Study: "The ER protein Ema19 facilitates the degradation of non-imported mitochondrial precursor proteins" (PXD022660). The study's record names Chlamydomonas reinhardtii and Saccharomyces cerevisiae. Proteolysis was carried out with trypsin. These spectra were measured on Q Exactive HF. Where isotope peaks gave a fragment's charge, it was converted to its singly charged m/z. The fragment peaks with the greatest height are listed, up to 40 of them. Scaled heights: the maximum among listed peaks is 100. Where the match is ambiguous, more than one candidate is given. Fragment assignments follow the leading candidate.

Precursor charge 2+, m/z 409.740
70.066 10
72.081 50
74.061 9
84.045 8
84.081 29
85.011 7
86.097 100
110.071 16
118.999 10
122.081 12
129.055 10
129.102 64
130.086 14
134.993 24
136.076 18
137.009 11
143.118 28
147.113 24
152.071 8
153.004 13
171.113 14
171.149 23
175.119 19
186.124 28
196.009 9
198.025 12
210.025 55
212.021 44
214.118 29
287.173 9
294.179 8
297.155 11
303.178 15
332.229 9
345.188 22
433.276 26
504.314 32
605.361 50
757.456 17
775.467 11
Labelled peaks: L/I immonium at 86.10; y1-H2O at 129.10; y6 at 605.36; y5 at 504.31; b2 at 214.12; K-NH3 immonium at 84.08; a2 at 186.12; y4 at 433.28; y1 at 147.11; y1-NH3 at 130.09; b3-H2O at 297.16; a3 at 287.17; y3 at 332.23; T immonium at 74.06; y6-H2O^2 at 294.18
Possible sequences:
#1 [+43.0058]-GLTATGKK, probability 80%
Neutral mass: 817.465 Da